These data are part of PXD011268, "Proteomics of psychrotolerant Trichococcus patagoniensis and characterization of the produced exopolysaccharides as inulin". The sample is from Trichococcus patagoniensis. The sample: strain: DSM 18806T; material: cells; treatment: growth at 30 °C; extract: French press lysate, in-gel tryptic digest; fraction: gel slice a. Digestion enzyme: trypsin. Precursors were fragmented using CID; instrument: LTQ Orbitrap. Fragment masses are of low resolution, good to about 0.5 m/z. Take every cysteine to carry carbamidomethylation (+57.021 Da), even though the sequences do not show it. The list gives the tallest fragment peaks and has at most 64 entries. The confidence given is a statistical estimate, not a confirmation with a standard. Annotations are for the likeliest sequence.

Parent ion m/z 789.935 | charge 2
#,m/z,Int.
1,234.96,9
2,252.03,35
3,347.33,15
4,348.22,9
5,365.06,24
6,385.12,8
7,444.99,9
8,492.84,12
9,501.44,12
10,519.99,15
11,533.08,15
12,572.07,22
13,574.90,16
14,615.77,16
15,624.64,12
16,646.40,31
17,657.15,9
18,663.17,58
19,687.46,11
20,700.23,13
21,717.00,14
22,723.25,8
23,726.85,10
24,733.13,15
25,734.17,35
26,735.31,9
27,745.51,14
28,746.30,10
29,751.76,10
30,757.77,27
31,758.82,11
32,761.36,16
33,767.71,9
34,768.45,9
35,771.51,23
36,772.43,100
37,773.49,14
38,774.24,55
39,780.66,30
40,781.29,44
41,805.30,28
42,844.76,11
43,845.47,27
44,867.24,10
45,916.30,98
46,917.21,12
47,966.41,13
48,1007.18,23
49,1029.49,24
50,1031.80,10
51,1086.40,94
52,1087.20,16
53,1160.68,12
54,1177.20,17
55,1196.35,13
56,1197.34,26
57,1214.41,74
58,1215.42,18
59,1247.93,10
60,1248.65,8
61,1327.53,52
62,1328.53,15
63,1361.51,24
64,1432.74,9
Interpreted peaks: 572.07 [y6], 774.24 [y8 +SD], 845.47 [y9 +A], 916.30 [y10 +A], 1029.49 [y11 +I], 1086.40 [y12 +G], 1214.41 [y13 +Q], 1327.53 [y14 +L], 252.03 [b2 +NH], 365.06 [b3 +L], 492.84 [b4 +Q], 663.17 [b6 +GI], 734.17 [b7 +A], 805.30 [b8 +A], 1007.18 [b10 +SD], 1361.51 [b14], 1432.74 [b15 +A], 385.12 [y4-NH3], 234.96 [b2-NH3], 533.08 [b5-NH3], 717.00 [b7-NH3 or b15++], 780.66 [precursor-H2O++], 735.31 [b7 M+1], 917.21 [y10 M+1], 1087.20 [y12 M+1], 1215.42 [y13 M+1], 1328.53 [y14 M+1]
First choice: NHLQGIAASDGIAIAK, almost certain, 99%
Modifications: none; Chemical formula: C68H115N21O22; Intensity explained: 58%; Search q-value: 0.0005; Protein match: Phosphoenolpyruvate-protein phosphotransferase (C8U37_10192, A0A2T5IR09); Position in protein: 3-18; Observed mass: 1577.855 Da; Residues whose order the peaks leave open: N1-H2, S9-D10, G11-I14